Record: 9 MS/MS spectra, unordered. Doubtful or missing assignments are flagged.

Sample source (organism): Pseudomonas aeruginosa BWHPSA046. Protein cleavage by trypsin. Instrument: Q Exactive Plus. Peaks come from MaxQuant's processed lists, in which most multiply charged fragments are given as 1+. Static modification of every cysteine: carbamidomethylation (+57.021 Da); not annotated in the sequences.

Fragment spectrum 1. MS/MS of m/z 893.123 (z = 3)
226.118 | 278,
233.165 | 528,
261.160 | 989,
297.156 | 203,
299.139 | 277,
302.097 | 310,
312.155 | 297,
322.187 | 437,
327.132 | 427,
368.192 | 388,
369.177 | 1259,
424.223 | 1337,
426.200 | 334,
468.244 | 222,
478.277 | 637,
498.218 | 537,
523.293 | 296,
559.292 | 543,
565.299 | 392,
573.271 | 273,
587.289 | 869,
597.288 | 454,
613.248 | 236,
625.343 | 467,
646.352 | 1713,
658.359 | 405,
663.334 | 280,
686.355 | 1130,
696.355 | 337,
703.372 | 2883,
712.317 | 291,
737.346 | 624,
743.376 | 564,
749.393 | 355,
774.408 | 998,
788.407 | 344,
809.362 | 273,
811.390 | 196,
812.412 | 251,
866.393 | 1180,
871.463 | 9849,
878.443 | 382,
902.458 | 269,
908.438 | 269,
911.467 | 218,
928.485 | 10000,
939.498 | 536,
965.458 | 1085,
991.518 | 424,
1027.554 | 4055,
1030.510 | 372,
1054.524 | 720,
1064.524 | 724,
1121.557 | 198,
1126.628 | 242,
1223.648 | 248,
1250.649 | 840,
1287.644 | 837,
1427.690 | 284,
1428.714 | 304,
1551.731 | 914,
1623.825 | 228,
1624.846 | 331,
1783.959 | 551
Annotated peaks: {"y6+": 646.35, "y7+ +G": 703.37, "y8+ +A": 774.41, "y9+ +P": 871.46, "y10+ +G": 928.49, "y11+ +V": 1027.55, "y12+ +V": 1126.63, "y17+": 1623.83, "b2+ +FI": 261.16, "b3+ +Y": 424.22, "b4+ +Y": 587.29, "b5+ +V": 686.36, "b6+ +G": 743.38, "b8+ +PV": 939.50, "b9+ +D": 1054.52, "b11+ +PV": 1250.65, "b14+ +GDE": 1551.73, "y10-NH3+": 911.47, "a2+": 233.17, "a4+": 559.29, "a5+": 658.36, "GPA internal": 226.12, "YY-CO internal": 299.14, "GDE internal": 302.10, "PVD internal": 312.16, "YY internal": 327.13, "GPVD internal": 369.18, "YYV internal": 426.20, "PVGDE internal": 498.22, "PVDPVG internal": 565.30, "PVGDEV internal": 597.29}
Interpretation: FIYYVGPVDPVGDEVVGPAGPTTATR, near certain
Monoisotopic mass: 2676.3435 Da; Intensity explained: 76%

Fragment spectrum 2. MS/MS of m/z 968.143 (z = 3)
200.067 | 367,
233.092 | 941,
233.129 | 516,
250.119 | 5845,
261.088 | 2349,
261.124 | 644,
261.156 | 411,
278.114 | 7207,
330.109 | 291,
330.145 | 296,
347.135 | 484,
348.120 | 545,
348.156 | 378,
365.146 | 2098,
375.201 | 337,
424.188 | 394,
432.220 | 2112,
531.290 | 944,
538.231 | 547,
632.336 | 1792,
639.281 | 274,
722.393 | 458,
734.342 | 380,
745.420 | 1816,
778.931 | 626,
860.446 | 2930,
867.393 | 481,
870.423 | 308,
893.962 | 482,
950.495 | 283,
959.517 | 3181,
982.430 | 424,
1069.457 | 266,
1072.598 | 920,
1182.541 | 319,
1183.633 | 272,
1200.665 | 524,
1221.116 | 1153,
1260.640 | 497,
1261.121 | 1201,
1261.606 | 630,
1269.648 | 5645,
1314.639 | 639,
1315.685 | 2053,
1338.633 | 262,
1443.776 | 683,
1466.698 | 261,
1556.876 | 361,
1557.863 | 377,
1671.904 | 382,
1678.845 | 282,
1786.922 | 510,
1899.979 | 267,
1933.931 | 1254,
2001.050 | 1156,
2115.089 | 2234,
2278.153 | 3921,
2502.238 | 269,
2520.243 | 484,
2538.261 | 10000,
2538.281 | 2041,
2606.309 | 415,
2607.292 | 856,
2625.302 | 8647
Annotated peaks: {"y2+ +NK": 261.16, "y3+ +N": 375.20, "y4+ +G": 432.22, "y5+ +V": 531.29, "y6+ +T": 632.34, "y7+ +L": 745.42, "y8+ +D": 860.45, "y9+ +V": 959.52, "y10+ +I": 1072.60, "y11+ +Q": 1200.67, "y12+ +D": 1315.69, "y13+ +K": 1443.78, "y13++": 722.39, "y14+ +L": 1556.88, "y14++": 778.93, "y15+ +D": 1671.90, "y16+ +D": 1786.92, "y16++": 893.96, "y17++ +I": 950.50, "y18+ +T": 2001.05, "y19+ +N": 2115.09, "y20+ +Y": 2278.15, "y21++ +Y": 1221.12, "y22+ +P": 2538.28, "y22++": 1269.65, "y23+ +S": 2625.30, "b2+ +NY": 278.11, "b3+ +S": 365.15, "y11-NH3+": 1183.63, "y22-H2O+": 2520.24, "y22-H2O++": 1260.64, "y22-NH3++": 1261.12, "y23-H2O+": 2607.29, "b2-NH3+": 261.09, "b3-H2O+": 347.14, "b3-NH3+": 348.12, "a2+": 250.12, "PY-CO internal": 233.13, "PY internal": 261.12, "YSP-H2O internal": 330.15, "YSP internal": 348.16, "PYY internal": 424.19, "PYYN internal": 538.23, "PYYNT internal": 639.28}
Interpretation: NYSPYYNTIDDLKDQIVDLTVGNNK, near certain
Monoisotopic mass: 2901.4032 Da; Intensity explained: 79%; Protein match: Keratin, type I cytoskeletal 9 (KRT9, P35527); Organism: Homo sapiens

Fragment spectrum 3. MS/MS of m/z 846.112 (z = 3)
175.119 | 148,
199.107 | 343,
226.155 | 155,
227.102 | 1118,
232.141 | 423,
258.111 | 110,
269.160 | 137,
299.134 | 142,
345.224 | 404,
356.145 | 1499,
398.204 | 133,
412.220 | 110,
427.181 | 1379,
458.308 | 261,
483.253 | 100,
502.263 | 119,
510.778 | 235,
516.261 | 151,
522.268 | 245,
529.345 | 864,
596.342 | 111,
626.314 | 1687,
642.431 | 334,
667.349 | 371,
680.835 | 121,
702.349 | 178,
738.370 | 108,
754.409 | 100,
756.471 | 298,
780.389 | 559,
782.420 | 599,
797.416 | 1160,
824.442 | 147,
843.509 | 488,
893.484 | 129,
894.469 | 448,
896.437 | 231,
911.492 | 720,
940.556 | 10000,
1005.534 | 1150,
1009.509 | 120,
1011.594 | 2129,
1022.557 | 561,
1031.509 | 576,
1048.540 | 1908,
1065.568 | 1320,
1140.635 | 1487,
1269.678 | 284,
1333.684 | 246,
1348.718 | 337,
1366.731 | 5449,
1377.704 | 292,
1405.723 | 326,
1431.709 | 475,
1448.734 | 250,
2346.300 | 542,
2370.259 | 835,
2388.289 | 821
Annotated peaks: none made
Interpretation: no reliable match

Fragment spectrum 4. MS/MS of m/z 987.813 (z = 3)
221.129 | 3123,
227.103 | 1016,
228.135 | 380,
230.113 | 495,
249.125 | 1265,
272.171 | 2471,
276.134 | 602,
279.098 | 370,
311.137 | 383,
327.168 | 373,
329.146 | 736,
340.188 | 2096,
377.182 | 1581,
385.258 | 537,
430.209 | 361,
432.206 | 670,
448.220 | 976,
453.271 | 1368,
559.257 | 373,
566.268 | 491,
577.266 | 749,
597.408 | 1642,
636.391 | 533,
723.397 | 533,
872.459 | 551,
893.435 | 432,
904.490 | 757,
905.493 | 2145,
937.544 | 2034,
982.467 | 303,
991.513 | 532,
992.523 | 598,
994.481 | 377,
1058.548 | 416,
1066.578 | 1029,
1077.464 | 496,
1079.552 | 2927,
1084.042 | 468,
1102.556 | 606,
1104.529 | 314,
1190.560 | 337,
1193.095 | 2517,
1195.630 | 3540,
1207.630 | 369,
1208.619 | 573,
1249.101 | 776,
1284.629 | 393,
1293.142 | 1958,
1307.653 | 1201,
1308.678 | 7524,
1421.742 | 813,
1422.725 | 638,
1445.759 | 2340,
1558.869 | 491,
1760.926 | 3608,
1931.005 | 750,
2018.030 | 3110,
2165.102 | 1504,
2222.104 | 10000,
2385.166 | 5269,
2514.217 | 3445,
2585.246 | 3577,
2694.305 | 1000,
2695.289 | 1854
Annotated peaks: {"y2+ +PR": 272.17, "y3+ +I": 385.26, "y5+ +VL": 597.41, "y9+": 937.54, "y10+ +E": 1066.58, "y11+ +E": 1195.63, "y13+ +HI": 1445.76, "y13++": 723.40, "y14+ +L": 1558.87, "y17+ +DEQ": 1931.01, "y18+ +S": 2018.03, "y19+ +F": 2165.10, "y20+ +G": 2222.10, "y21+ +Y": 2385.17, "y21++": 1193.10, "y22+ +E": 2514.22, "y23+ +A": 2585.25, "y23++": 1293.14, "b2+ +TF": 249.13, "b3+ +Q": 377.18, "b4+ +A": 448.22, "b5+ +E": 577.27, "y20-H2O++": 1102.56, "y22-NH3++": 1249.10, "y23-NH3++": 1284.63, "y24-H2O+": 2695.29, "b4-H2O+": 430.21, "b5-H2O+": 559.26, "a2+": 221.13, "FQ internal": 276.13, "QAE-H2O internal": 311.14, "QAE internal": 329.15}
Interpretation: TFQAEYGFSDEQLHIEEGPADVLIPR, near certain
Monoisotopic mass: 2960.4192 Da; Intensity explained: 64%

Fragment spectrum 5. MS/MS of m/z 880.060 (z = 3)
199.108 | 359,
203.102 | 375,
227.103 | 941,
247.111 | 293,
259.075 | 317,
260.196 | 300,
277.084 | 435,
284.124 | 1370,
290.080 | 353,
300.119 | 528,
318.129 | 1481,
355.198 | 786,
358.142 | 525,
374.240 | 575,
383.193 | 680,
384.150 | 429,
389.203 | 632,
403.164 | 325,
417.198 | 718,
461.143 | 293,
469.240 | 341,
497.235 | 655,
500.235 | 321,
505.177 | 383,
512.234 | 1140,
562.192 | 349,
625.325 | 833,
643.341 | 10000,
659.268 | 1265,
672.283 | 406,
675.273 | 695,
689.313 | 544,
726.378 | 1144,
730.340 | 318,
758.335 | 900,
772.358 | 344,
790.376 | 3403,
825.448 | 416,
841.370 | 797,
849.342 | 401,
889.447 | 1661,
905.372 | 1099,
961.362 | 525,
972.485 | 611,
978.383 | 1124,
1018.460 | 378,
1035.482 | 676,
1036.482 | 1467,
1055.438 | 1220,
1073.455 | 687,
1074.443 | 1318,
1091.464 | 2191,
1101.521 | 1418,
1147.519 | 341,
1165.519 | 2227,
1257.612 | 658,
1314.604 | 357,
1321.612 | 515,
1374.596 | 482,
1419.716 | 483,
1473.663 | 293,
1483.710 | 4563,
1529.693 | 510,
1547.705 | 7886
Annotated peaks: {"y2+ +IK": 260.20, "y3+ +N": 374.24, "y6+ +PGD": 643.34, "y7+ +M(+15.99)": 790.38, "y8+ +V": 889.45, "y9+ +M(+15.99)": 1036.48, "y10+ +E": 1165.52, "y12+ +GV": 1321.61, "y14+ +PE": 1547.71, "b2+ +TT": 203.10, "b3+ +D": 318.13, "b4+ +V": 417.20, "b7+ +TGN": 689.31, "b8+ +C": 849.34, "b9+ +E": 978.38, "b10+ +L": 1091.46, "b13+ +PEG": 1374.60, "b14+ +V": 1473.66, "y6-H2O+": 625.33, "y7-CH4SO+": 726.38, "y7-H2O+": 772.36, "y8-CH4SO+": 825.45, "y9-CH4SO+": 972.49, "y9-H2O+": 1018.46, "y10-CH4SO+": 1101.52, "y10-H2O+": 1147.52, "y12-CH4SO+": 1257.61, "y14-CH4SO+": 1483.71, "y14-H2O+": 1529.69, "b3-H2O+": 300.12, "b5-H2O+": 500.24, "b7-NH3+": 672.28, "b9-NH3+": 961.36, "b10-H2O+": 1073.46, "b10-NH3+": 1074.44, "a4+": 389.20, "PE-CO internal": 199.11, "PE internal": 227.10, "M(+15.99)V internal": 247.11, "EM(+15.99)-H2O internal": 259.08, "EM(+15.99) internal": 277.08, "PEG internal": 284.12, "CE internal": 290.08, "PEGV internal": 383.19, "PGDN internal": 384.15, "CEL internal": 403.16, "GNCE internal": 461.14, "PGDNI internal": 497.24, "PEGVE internal": 512.23, "PEGVEM(+15.99) internal": 659.27}
Interpretation: TTDVTGNCELPEGVEM(+15.99)VM(+15.99)PGDNIK, near certain
Monoisotopic mass: 2637.1608 Da; Intensity explained: 87%; Protein match: Elongation factor Tu (tufA, P09591); Organism: Pseudomonas aeruginosa

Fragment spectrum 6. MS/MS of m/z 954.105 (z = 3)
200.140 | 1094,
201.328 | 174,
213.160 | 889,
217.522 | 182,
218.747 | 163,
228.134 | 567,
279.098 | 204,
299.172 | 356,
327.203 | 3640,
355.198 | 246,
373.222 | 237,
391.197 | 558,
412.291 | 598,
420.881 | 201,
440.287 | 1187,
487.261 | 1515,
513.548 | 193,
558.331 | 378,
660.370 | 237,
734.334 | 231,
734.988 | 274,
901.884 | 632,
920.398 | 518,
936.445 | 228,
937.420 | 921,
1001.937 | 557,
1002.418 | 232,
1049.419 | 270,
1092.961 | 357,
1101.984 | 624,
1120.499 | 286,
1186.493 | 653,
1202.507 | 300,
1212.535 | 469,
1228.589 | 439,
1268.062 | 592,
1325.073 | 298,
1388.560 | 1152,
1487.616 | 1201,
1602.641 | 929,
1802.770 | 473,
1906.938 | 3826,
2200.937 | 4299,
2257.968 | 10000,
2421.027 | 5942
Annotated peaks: {"y3+ +PTR": 373.22, "y4+ +N": 487.26, "y8+": 920.40, "y9+ +E": 1049.42, "y10+ +H": 1186.49, "y12+ +SD": 1388.56, "y13+ +V": 1487.62, "y14+ +D": 1602.64, "y16+ +TV": 1802.77, "y16++": 901.88, "y17++ +A": 937.42, "y18++ +E": 1001.94, "y20+ +PT": 2200.94, "y21+ +G": 2257.97, "y22+ +Y": 2421.03, "b2+ +LV": 213.16, "b3+ +N": 327.20, "b4+ +L": 440.29, "b6+ +YG": 660.37, "y21-H2O++": 1120.50, "y22-NH3++": 1202.51, "a4+": 412.29, "NL-CO internal": 200.14, "NL internal": 228.13, "NLY internal": 391.20}
Interpretation: LVNLYGPTEATVDVSDHECASDNPTR, near certain
Monoisotopic mass: 2859.2981 Da; Intensity explained: 80%

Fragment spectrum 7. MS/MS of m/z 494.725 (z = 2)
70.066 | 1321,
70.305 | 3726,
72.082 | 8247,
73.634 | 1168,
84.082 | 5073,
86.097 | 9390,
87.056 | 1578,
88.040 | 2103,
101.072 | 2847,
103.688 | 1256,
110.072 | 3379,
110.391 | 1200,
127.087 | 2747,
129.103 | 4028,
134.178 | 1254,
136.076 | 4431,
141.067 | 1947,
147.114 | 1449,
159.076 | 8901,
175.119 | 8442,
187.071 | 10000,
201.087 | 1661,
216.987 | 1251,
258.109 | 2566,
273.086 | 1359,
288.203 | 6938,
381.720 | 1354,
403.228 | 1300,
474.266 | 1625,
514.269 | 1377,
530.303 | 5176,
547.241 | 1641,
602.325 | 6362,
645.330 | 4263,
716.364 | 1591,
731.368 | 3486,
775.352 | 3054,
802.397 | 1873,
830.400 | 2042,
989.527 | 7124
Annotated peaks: none made
Interpretation: no confident match

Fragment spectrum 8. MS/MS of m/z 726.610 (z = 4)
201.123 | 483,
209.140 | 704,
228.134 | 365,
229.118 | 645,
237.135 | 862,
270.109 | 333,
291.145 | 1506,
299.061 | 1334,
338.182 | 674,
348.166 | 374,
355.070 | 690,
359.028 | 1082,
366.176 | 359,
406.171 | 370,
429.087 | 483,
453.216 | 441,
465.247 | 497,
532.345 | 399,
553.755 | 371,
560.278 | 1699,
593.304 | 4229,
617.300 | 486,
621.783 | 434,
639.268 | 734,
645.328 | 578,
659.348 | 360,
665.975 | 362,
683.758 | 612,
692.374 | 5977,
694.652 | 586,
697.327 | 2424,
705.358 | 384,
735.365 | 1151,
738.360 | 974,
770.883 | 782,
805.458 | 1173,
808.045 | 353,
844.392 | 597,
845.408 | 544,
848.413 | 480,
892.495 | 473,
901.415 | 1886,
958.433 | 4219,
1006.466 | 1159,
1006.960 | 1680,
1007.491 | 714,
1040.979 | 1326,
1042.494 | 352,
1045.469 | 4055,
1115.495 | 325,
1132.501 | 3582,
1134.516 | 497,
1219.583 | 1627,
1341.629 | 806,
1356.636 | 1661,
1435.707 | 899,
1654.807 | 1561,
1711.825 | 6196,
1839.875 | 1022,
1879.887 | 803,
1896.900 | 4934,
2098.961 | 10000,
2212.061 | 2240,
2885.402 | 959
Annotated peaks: {"y9++": 553.76, "y10+ +L": 1219.58, "y11+ +H": 1356.64, "y12++ +I": 735.37, "y13++ +A": 770.88, "y14+ +N": 1654.81, "y15+ +G": 1711.83, "y16+ +Q": 1839.88, "y17+ +G": 1896.90, "y18++ +D": 1006.47, "y19+ +S": 2098.96, "y20+ +L": 2212.06, "b2+ +HV": 237.14, "b3+ +E": 366.18, "b4+ +V": 465.25, "b5+ +Q": 593.30, "b6+ +V": 692.37, "b7+ +L": 805.46, "b8+ +S": 892.50, "y17-NH3+": 1879.89, "y19-H2O++": 1040.98, "b3-H2O+": 348.17, "a2+": 209.14, "a3+": 338.18, "LS internal": 201.12, "VQ internal": 228.13, "VE internal": 229.12, "y18++ isotope": 1006.96}
Interpretation: HVEVQVLSDGQGNAIHLGDRDCSLQR, near certain
Monoisotopic mass: 2902.4104 Da; Intensity explained: 59%; Protein match: Biotin carboxylase (accC, P37798); Organism: Pseudomonas aeruginosa

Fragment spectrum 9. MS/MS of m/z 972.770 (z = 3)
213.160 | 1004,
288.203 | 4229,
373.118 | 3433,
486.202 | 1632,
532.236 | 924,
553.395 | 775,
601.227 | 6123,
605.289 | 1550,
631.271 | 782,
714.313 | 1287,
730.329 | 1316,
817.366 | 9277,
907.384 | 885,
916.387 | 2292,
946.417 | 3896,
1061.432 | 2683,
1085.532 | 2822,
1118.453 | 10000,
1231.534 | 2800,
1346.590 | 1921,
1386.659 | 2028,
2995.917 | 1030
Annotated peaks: {"y2+ +LR": 288.20, "y5+ +DSD": 605.29, "y7+ +PD": 817.37, "y8+ +E": 946.42, "y9+ +D": 1061.43, "y10+ +G": 1118.45, "y11+ +L": 1231.53, "y12+ +D": 1346.59, "y16++": 916.39, "b2+ +VL": 213.16, "b7+": 730.33, "b10+ +LEL": 1085.53, "y16-H2O++": 907.38, "PCD internal": 373.12, "LPCD internal": 486.20, "PCDLD internal": 601.23, "PCDLDL internal": 714.31}
Interpretation: VLASDEDLELPCDLDLGDEPDDSDLR, very likely
Monoisotopic mass: 2915.2866 Da; Intensity explained: 91%